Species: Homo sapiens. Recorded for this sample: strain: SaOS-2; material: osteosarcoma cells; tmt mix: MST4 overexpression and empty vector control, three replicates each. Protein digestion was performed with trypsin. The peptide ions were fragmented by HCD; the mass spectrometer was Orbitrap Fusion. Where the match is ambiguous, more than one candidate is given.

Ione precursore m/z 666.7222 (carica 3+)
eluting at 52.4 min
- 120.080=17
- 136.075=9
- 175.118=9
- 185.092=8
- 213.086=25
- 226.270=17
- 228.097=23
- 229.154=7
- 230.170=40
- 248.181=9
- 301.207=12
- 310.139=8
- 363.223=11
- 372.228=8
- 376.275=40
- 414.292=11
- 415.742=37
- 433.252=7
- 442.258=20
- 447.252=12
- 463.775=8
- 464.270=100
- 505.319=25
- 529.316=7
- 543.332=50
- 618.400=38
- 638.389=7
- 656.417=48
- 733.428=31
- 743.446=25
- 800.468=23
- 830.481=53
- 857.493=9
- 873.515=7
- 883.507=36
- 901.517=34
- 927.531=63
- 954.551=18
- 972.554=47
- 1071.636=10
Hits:
* (+229.16)-ALELSGTAVPPDLEK(+229.16), 99%
Modifications: a TMT 6/10/11-plex tag on the N-terminus and a TMT 6/10/11-plex tag on K15 | Formula: C84[13C]8H154N18[15N]2O28 | Error: -0.1 ppm | Matched intensity: 80% | Bond coverage: 14 of 14 | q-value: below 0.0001 | From protein: Probable ATP-dependent RNA helicase DDX46 (DDX46, Q7L014) | Residues: 737-751 | Measured neutral mass: 1997.145 Da
Assignments:
mz,ion
185.092,internal PD-28
213.086,internal PD
230.170,whole tag
301.207,b1
310.139,internal PPD
376.275,y1
414.292,b2
415.742,y5(2+)
464.270,y6(2+)
505.319,y2
543.332,b3
618.400,y3
656.417,b4
733.428,y4
743.446,b5
800.468,b6
830.481,y5
883.507,b7-18
901.517,b7
927.531,y6
954.551,b8-18
972.554,b8